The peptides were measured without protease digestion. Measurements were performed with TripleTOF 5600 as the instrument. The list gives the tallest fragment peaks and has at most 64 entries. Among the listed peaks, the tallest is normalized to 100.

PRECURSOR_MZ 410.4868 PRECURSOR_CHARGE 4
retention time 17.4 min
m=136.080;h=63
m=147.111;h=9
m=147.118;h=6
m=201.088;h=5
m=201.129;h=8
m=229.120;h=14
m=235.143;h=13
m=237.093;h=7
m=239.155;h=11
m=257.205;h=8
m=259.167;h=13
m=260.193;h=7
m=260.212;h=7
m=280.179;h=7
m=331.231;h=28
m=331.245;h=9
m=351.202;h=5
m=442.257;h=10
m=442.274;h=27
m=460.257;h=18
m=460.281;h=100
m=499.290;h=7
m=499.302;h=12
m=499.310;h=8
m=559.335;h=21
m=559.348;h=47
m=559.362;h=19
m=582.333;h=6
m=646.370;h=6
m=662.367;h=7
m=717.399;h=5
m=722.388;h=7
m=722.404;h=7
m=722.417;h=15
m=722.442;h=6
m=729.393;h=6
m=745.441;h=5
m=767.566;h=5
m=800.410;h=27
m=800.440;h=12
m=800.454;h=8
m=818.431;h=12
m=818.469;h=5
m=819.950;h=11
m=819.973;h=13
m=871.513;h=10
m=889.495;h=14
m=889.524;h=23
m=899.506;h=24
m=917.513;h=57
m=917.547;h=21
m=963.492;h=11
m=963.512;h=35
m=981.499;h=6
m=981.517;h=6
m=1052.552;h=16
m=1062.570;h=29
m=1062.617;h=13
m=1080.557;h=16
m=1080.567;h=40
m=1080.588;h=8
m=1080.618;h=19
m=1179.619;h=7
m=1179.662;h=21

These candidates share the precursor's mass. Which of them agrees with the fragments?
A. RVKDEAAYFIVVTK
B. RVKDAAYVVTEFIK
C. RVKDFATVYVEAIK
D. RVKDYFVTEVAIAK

Chosen: C (RVKDFATVYVEAIK). For the b and y ions, the match counts are 4 for A, 3 for B, 14 for C and 4 for D.

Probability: 99%
Annotation: 147.11 = y1 | 260.19 = y2 | 331.23 = y3 | 460.28 = y4 | 559.35 = y5 | 280.18 = y5++ | 722.40 = y6 | 499.30 = b4 | 646.37 = b5 | 717.40 = b6 | 818.47 = b7 | 917.51 = b8 | 1080.59 = b9 | 1179.66 = b10 | 442.27 = y4-H2O | 239.16 = b2-NH3 | 800.44 = b7-H2O | 899.51 = b8-H2O | 1062.57 = b9-H2O | 889.52 = a8 | 819.97 = parent++ | 201.09 = EA internal | 229.12 = VE internal